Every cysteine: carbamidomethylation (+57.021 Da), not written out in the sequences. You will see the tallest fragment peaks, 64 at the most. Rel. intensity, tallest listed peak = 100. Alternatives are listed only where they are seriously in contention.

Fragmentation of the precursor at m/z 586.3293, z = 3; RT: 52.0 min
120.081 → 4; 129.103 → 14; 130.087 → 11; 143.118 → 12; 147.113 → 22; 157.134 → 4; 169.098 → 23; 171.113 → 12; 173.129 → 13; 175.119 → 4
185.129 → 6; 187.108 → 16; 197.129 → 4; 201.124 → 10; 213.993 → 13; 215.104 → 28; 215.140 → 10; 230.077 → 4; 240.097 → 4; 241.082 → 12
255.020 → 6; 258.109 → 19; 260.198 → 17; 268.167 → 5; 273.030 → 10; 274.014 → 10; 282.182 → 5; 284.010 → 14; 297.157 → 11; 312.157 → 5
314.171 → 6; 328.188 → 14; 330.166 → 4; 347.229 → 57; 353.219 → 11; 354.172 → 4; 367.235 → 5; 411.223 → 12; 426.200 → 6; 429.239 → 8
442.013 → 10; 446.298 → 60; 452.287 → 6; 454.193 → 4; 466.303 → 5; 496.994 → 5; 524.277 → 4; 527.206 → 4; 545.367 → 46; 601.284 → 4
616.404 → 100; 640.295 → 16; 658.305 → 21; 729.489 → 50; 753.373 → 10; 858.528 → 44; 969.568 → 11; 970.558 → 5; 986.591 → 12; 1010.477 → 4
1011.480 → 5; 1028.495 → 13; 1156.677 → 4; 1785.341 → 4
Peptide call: VDLTGDGLQELAVVSLK
Assignment confidence: secure
Monoisotopic mass: 1755.9618 Da | Backbone bonds with an ion: 14 of 16 | Protein match: KICSTOR complex protein kaptin (KPTN, Q9Y664) | Residues: 372-388 | Measured neutral mass: 1755.966 Da
Peak assignments: 129.103 is y1-H2O, 130.087 is y1-NH3, 143.118 is int. GL-CO, 147.113 is y1, 157.134 is int. LA-CO, 171.113 is int. GL, 173.129 is int. SL-CO, 185.129 is int. LA, 187.108 is a2, 201.124 is int. SL, 215.104 is b2, 215.140 is y4-NH3++, 230.077 is int. GDG, 240.097 is int. QE-H2O, 258.109 is int. QE, 260.198 is y2, 312.157 is int. DLT-H2O, 314.171 is int. ELA, 328.188 is b3, 330.166 is int. DLT, 347.229 is y3, 411.223 is b4-H2O, 429.239 is b4, 446.298 is y4, 545.367 is y5, 601.284 is b6, 616.404 is y6, 640.295 is b7-H2O, 658.305 is b7, 729.489 is y7, 753.373 is b8-H2O, 858.528 is y8, 969.568 is y9-NH3, 986.591 is y9, 1010.477 is b10-H2O, 1011.480 is b10-H2O M+1, 1028.495 is b10

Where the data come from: Sample from Homo sapiens. Acquired with HCD fragmentation.